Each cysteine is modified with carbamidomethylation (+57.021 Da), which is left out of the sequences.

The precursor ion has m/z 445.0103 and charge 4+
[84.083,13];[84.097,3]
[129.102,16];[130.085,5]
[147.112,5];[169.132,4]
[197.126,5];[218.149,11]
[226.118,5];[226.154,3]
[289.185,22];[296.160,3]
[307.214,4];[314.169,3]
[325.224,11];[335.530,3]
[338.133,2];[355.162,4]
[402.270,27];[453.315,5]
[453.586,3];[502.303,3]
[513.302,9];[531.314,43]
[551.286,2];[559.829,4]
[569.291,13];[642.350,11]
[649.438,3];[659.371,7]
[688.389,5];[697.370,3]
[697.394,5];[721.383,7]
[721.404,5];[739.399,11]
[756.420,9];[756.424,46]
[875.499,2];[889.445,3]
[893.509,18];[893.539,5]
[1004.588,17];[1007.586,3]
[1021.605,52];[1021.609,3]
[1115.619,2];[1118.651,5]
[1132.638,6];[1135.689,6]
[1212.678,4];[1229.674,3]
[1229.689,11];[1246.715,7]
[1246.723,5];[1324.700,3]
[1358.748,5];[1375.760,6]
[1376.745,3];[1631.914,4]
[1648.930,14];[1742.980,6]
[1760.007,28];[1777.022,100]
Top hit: KPVKPVKEDPQELAAK, confident, 99%
Modified residues: none; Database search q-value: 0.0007; Measured neutral mass: 1776.012 Da
Ions assigned: y(1) at 147.112; y(2) at 218.149; y(3) at 289.185; y(4) at 402.270; y(5) at 531.314; y(6) at 659.371; y(7) at 756.424; y(12) at 1324.700; y(15) at 1648.930; b(2) at 226.154; b(3) at 325.224; b(4) at 453.315; b(6) at 649.438; b(9) at 1021.605; b(10) at 1118.651; b(10) 2+ at 559.829; b(11) at 1246.715; b(12) at 1375.760; b(12) 2+ at 688.389; y(1)-H2O at 129.102; y(1)-NH3 at 130.085; y(5)-H2O at 513.302; y(6)-NH3 at 642.350; y(7)-NH3 at 739.399; y(15)-NH3 at 1631.914; b(3)-H2O at 307.214; b(9)-NH3 at 1004.588; b(9)-H2O 2+ at 502.303; b(11)-NH3 at 1229.689; b(12)-NH3 at 1358.748; p at 1777.022; PV-CO internal at 169.132; PV internal at 197.126; PQ internal at 226.118; ELA-H2O internal at 296.160; ELA internal at 314.169; PQE internal at 355.162; PVKED internal at 569.291

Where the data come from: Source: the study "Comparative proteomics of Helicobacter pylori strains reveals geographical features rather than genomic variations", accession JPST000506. The sample: organism: Helicobacter pylori. Enzyme used for proteolysis: trypsin.